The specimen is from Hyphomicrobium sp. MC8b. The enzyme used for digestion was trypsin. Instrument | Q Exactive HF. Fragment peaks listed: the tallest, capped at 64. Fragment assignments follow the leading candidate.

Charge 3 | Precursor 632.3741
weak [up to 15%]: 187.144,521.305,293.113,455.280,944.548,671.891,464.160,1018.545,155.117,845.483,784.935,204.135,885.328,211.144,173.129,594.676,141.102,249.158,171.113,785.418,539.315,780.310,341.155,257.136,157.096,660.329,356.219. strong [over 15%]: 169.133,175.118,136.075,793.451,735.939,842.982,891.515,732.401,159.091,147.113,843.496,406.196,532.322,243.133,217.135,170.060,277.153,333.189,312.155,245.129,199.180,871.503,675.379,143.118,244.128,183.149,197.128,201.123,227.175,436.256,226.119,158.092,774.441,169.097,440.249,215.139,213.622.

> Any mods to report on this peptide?
No, nothing to report.

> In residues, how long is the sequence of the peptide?
A total of 18 residues.

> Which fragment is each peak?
{"158.092": "y1-17", "175.118": "y1", "183.149": "a2", "211.144": "b2", "226.119": "internal GSV-18", "244.128": "internal GSV", "312.155": "internal PVD", "440.249": "internal PVDK", "594.676": "y17^3", "671.891": "y13^2", "675.379": "y7", "732.401": "y8", "735.939": "y14^2", "784.935": "y15-17^2", "793.451": "y15^2", "842.982": "y16^2", "845.483": "y9", "891.515": "y17^2", "944.548": "y10"}

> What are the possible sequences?
IPVDKIREVIGSGGSVIR [0.99]